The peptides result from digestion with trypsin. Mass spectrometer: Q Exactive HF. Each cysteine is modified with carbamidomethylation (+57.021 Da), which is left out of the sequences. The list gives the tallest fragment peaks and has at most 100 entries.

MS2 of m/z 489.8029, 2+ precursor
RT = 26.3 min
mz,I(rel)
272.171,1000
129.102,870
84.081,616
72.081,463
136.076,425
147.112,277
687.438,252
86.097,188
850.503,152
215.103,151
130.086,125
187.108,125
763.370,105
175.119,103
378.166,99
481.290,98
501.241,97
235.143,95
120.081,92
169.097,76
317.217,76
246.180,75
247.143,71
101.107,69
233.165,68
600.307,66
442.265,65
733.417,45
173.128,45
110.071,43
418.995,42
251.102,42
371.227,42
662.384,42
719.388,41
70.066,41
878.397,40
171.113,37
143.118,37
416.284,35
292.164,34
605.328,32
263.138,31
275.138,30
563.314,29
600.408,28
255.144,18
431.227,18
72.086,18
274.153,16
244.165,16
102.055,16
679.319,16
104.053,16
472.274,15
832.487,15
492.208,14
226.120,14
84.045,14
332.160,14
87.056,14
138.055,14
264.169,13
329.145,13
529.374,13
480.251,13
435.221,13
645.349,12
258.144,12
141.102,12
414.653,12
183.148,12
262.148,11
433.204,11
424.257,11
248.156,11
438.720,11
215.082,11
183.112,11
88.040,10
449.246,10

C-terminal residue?
Lysine, K.

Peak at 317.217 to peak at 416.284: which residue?
The difference is 99.067, which corresponds to valine (V), residue mass 99.068.

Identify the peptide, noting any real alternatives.
1. KYSALVAVK (prob. 99%)

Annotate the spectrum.
V immonium 72.081
K-NH3 immonium 84.081
L/I immonium 86.097
a(1) 101.107
y(1)-H2O 129.102
y(1)-NH3 130.086
Y immonium 136.076
y(1) 147.112
y(2) 246.180
a(2) 264.169
b(2)-H2O 274.153
b(2)-NH3 275.138
b(2) 292.164
y(3) 317.217
SALV internal 371.227
y(4) 416.284
b(4)-NH3 433.204
YSAL internal 435.221
precursor-NH3++ 481.290
y(5) 529.374
b(5) 563.314
y(6) 600.408
b(6)-NH3 645.349
b(6) 662.384
y(7) 687.438
b(7) 733.417
b(8) 832.487
y(8) 850.503
Looks chimeric with: VDYVNDPR/2 at m/z 489.24, with y(1) 175.119, b(2) 215.103, y(2) 272.171, b(3) 378.166, y(4) 501.241, y(5) 600.307, y(6) 763.370, y(7) 878.397